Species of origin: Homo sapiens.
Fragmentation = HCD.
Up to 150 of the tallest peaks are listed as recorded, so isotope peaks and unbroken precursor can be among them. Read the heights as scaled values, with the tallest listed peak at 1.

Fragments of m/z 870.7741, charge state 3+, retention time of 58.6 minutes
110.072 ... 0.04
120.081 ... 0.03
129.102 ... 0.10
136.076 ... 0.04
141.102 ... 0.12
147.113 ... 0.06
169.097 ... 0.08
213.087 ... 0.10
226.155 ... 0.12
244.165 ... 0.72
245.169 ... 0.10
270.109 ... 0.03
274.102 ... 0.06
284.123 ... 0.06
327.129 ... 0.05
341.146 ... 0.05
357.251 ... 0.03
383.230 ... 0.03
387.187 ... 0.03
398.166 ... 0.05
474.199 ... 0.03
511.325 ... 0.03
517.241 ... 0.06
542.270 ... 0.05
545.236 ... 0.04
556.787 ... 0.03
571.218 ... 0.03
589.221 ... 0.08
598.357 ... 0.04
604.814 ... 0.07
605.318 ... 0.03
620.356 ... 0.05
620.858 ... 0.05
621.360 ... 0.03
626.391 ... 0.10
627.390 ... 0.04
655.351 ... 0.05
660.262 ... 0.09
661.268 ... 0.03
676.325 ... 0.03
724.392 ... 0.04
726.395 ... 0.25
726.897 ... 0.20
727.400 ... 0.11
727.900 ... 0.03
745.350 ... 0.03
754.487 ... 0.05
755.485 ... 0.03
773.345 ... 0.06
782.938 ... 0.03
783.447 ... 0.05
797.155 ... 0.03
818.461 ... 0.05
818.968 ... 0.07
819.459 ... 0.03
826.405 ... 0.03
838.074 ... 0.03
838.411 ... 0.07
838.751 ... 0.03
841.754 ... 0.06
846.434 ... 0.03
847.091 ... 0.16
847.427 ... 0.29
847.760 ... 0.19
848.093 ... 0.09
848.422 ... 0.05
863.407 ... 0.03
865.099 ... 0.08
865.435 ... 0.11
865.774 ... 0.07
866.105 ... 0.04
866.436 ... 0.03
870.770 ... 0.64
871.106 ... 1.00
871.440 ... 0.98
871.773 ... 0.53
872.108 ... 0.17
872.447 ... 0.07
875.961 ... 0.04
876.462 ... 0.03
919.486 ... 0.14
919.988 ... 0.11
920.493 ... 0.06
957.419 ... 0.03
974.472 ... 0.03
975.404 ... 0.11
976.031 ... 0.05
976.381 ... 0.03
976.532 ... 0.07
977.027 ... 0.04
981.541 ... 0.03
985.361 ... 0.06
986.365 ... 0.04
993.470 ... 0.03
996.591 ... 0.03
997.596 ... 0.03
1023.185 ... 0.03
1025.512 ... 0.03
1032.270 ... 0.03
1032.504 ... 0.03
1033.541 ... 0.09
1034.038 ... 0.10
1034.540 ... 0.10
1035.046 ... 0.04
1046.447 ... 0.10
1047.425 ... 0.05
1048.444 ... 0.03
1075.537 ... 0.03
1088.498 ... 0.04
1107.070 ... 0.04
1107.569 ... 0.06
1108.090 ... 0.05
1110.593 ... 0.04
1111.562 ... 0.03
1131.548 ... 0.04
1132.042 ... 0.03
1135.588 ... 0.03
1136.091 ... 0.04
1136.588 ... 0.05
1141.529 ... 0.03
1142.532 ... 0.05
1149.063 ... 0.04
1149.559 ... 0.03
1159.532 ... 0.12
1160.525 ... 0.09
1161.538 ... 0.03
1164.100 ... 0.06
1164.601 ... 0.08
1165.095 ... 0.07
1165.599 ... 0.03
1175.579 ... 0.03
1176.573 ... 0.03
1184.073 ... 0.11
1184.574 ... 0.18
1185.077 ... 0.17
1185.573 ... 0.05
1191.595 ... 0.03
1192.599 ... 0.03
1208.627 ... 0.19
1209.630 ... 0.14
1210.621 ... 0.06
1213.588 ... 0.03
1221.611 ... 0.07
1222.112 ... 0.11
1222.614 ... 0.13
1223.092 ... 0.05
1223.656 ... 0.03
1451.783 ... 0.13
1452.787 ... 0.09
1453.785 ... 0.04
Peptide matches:
  APDGGFDLSDALPDNENKKPTAIPK | very strong, 99%
Modified residues: none; Molecular formula: C114H180N30O40; Mass error: +1.2 ppm; Share of listed intensity explained: 80%; From protein: CD99 antigen (CD99, P14209); Residues: 21-45; Taxon: Homo sapiens; Stretches of unproven order: P13-D14, N15-K18, P20-A22
Identified fragments: 871.106 = p+++ isotope | 871.440 = p+++ 2nd isotope | 244.165 = y2+ | 870.770 = p+++ | 871.773 = p+++ 3rd isotope | 847.427 = y24+++ isotope | 726.395 = y13++ | 726.897 = y13++ isotope | 847.760 = y24+++ 2nd isotope | 1184.574 = b23++ isotope | 1185.077 = b23++ 2nd isotope | 847.091 = y24+++ | 919.486 = y17++ | 1222.614 = y23++ 2nd isotope | 1451.783 = y13+ | 141.102 = a2+ | 226.155 = y2-H2O+ | 1159.532 = b12+ | 919.988 = y17++ isotope | 975.404 = b10+ | 865.435 = p-NH3+++ isotope | 727.400 = y13++ 2nd isotope | 1222.112 = y23++ isotope | 1184.073 = b23++ | 1034.540 = y19++ 2nd isotope | 626.391 = y6+ | 213.087 = PD internal | 1046.447 = b11+ | 129.102 = y1-H2O+ | 245.169 = y2+ isotope | 1034.038 = y19++ isotope | 848.093 = y24+++ 3rd isotope | 1160.525 = b12+ isotope | 1452.787 = y13+ isotope | 660.262 = b7+ | 1033.541 = y19++ | 1164.601 = y22++ isotope | 169.097 = b2+ | 865.099 = p-NH3+++ | 589.221 = PDGGFD internal | 976.532 = y18++ isotope | 1165.095 = y22++ 2nd isotope | 865.774 = p-NH3+++ 2nd isotope | 1221.611 = y23++ | 818.968 = y15++ isotope | 1164.100 = y22++ | 517.241 = a6+ | 284.123 = b3+ | 773.345 = b8+ | 920.493 = y17++ 2nd isotope | 147.113 = y1+ | 1107.569 = y20++ isotope | 274.102 = SDA internal | 398.166 = b5+ | 976.031 = y18++ | 327.129 = PDN internal | 620.356 = y11++ | 620.858 = y11++ isotope | 818.461 = y15++ | 783.447 = y14++ isotope | 341.146 = b4+ | 754.487 = y7+ | 1136.588 = y21++ 2nd isotope | 1185.573 = b23++ 3rd isotope | 875.961 = y16++ | 1136.091 = y21++ isotope | 1453.785 = y13+ 2nd isotope | 545.236 = b6+ | 1107.070 = y20++ | 866.105 = p-NH3+++ 3rd isotope | 1035.046 = y19++ 3rd isotope | 977.027 = y18++ 2nd isotope | 627.390 = y6+ isotope | 745.350 = a8+ | 661.268 = b7+ isotope | 1135.588 = y21++ | 876.462 = y16++ isotope | 1165.599 = y22++ 3rd isotope | 782.938 = y14++ | 474.199 = PDGGF internal | 1161.538 = b12+ 2nd isotope | 1141.529 = b12-H2O+ | 357.251 = y3+ | 755.485 = y7+ isotope | 387.187 = LSDA internal | 727.900 = y13++ 3rd isotope | 270.109 = PDG internal | 120.081 = imm. F | 621.360 = y11++ 2nd isotope | 511.325 = y5-H2O+ | 383.230 = PTAI internal